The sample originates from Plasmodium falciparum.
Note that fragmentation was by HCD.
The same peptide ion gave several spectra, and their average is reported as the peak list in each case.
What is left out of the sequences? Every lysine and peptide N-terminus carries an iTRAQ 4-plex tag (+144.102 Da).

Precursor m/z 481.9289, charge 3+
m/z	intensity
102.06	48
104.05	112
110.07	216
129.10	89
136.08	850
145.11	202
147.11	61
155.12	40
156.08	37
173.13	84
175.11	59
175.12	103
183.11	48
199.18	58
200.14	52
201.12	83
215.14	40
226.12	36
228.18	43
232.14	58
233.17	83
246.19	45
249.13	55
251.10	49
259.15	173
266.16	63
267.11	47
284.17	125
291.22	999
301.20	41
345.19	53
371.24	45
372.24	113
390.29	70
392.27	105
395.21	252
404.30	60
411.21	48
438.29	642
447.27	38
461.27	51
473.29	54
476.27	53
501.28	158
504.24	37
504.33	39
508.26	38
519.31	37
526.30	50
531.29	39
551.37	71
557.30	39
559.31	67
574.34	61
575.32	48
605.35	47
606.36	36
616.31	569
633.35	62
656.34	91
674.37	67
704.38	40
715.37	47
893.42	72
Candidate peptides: {"NLEDYNIFK": "near certain, 99%"}
PTMs: only the fixed ones | Chemical formula: C61[13C]6H102N14[15N]2O19 | Order not shown by the fragments: Y5-N6
Peaks accounted for:
102.06 Imm-E
136.08 Imm-Y
145.11 cleaved tag
259.15 b1
291.22 y1
372.24 b2
438.29 y2
473.29 a3
501.28 b3
551.37 y3
616.31 b4
893.42 b6